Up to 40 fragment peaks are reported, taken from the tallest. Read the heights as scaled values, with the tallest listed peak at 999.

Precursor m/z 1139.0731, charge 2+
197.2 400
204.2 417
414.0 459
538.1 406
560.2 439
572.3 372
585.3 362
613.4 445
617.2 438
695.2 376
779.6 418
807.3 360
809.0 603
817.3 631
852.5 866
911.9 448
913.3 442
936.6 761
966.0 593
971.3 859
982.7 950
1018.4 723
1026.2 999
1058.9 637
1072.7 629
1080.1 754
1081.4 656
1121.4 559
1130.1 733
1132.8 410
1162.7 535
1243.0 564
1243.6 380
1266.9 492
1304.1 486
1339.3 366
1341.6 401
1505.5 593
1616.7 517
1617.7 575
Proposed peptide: LLSPYSPQTQETDSIGQKER
Probability correct: 90%
Modified residues: none | Molecular formula: C97H157N27O36 | Explained intensity: 33% | Bond coverage: 8 of 19 | Taxon: Mus musculus | Neutral mass: 2276.132 Da
Assigned peaks: [(1026.2, "y18++"), (982.7, "y17++"), (852.5, "y15++"), (1130.1, "precursor-H2O++"), (817.3, "y7"), (809.0, "y14++"), (1617.7, "y14 iso1"), (1162.7, "y10"), (1616.7, "y14"), (560.2, "y4"), (617.2, "y5")]

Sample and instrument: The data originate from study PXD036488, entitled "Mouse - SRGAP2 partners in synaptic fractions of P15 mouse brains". Sample origin: Mus musculus. The sample: strain: Swiss; material: brain synaptic membrane fraction; time: postnatal day 15; extract: co-immunoprecipitation, on-bead tryptic digest. Peptides were produced with trypsin as the protease. Spectra were recorded on Orbitrap Fusion using HCD fragmentation. Fragments were measured at unit resolution, so match them within 0.5 m/z.